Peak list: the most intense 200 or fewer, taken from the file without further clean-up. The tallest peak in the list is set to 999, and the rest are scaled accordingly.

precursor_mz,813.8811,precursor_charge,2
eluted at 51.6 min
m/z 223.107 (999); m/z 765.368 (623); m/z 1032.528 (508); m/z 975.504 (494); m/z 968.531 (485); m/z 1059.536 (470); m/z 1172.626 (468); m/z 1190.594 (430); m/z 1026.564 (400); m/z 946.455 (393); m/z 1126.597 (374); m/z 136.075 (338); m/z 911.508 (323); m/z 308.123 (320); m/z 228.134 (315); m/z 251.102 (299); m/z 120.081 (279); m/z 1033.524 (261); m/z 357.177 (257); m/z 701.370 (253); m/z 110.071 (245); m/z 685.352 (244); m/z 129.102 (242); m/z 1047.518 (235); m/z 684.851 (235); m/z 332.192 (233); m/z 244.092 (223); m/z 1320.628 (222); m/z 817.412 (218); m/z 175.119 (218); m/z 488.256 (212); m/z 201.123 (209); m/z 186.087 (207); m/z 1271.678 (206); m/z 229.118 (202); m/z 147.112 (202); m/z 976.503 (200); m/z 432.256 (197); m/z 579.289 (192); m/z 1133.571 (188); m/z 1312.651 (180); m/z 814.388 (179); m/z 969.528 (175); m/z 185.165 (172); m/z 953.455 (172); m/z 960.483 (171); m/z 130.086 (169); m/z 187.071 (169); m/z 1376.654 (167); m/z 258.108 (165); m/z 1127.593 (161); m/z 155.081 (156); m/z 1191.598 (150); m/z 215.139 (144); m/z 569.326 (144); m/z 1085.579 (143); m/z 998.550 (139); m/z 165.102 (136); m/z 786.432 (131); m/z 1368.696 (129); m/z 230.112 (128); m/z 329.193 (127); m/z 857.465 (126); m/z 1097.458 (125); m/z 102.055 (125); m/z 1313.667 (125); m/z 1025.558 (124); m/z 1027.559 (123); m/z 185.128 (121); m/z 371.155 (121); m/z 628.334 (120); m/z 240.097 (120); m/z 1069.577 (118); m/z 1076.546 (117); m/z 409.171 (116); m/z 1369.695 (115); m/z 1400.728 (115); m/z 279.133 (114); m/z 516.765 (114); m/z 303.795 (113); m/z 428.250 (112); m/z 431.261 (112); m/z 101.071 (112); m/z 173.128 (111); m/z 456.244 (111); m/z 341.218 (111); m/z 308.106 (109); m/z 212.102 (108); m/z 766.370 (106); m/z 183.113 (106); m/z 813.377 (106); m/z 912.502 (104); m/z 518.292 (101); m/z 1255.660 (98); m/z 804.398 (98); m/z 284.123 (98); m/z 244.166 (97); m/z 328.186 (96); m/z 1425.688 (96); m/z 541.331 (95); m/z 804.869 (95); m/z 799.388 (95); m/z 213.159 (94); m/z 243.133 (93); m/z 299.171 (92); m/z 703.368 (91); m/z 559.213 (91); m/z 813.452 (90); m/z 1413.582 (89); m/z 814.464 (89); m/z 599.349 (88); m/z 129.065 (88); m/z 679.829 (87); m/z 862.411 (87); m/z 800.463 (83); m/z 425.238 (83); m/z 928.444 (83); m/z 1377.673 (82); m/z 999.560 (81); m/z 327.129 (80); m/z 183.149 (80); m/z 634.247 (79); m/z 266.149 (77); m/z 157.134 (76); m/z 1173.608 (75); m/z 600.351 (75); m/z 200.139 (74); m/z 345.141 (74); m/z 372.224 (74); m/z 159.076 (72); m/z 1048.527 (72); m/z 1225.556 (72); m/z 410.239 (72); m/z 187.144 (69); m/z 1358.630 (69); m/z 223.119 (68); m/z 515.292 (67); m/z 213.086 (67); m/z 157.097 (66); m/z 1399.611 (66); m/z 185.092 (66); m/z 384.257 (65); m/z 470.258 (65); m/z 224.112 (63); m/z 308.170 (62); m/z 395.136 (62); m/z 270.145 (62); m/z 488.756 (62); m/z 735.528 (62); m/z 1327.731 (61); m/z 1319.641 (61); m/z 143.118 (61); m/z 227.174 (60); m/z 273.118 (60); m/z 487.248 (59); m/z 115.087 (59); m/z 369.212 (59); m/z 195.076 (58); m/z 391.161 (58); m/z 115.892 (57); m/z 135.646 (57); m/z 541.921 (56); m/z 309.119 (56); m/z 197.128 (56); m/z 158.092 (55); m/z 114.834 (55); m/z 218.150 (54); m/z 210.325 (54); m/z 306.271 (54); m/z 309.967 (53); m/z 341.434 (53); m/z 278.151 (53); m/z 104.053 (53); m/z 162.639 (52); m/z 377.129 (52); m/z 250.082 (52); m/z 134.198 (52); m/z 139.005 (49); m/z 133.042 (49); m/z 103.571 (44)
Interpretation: SYGEGTGPIWM(ox)SGLR (0.99)
PTMs: oxidation on M11; Elemental formula: C71H107N19O23S; Calculated mass: 1625.7508 Da; Error: -1.9 ppm; Explained intensity: 35%; Bonds covered: 10 of 14; Precursor neutral mass: 1625.748 Da
Marked peaks: 102.06 = immonium E | 104.05 = immonium M | 136.08 = immonium Y | 158.09 = y1-NH3 | 175.12 = y1 | 223.11 = a2 | 224.11 = a2 isotope | 244.09 = internal-GEG | 251.10 = b2 | 308.12 = b3 | 345.14 = internal-GEGT | 369.21 = internal-TGPI | 432.26 = y4 | 488.26 = y8++ | 488.76 = y8++ isotope | 515.29 = y5-CH4SO | 516.77 = y9++ | 579.29 = y5 | 634.25 = b7-H2O | 679.83 = y13-H2O++ | 701.37 = y6-CH4SO | 765.37 = y6 | 766.37 = y6 isotope | 804.87 = parent-H2O++ | 911.51 = y8-CH4SO | 968.53 = y9-CH4SO | 969.53 = y9-CH4SO isotope | 975.50 = y8 | 976.50 = y8 isotope | 1032.53 = y9 | 1033.52 = y9 isotope | 1069.58 = y10-CH4SO | 1126.60 = y11-CH4SO | 1127.59 = y11-CH4SO isotope | 1133.57 = y10 | 1190.59 = y11 | 1191.60 = y11 isotope | 1319.64 = y12 | 1376.65 = y13
Likely interfering peptide: GAVEVLLENNASVNAK/2 at m/z 814.44, with 129.07 = b2 | 147.11 = y1 | 218.15 = y2 | 228.13 = b3 | 332.19 = y3 | 357.18 = b4 | 431.26 = y4 | 456.24 = b5 | 518.29 = y5 | 569.33 = b6 | 703.37 = y7 | 817.41 = y8 | 946.46 = y9 | 1059.54 = y10 | 1172.63 = y11 | 1400.73 = y13

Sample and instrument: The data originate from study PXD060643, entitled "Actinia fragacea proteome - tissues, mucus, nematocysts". Organism of origin: Actinia fragacea. Experimental condition: material: nematocysts; extract: SDT buffer protein extract, trypsin digest. Enzyme: trypsin. Tandem mass spectra were obtained on Q Exactive HF.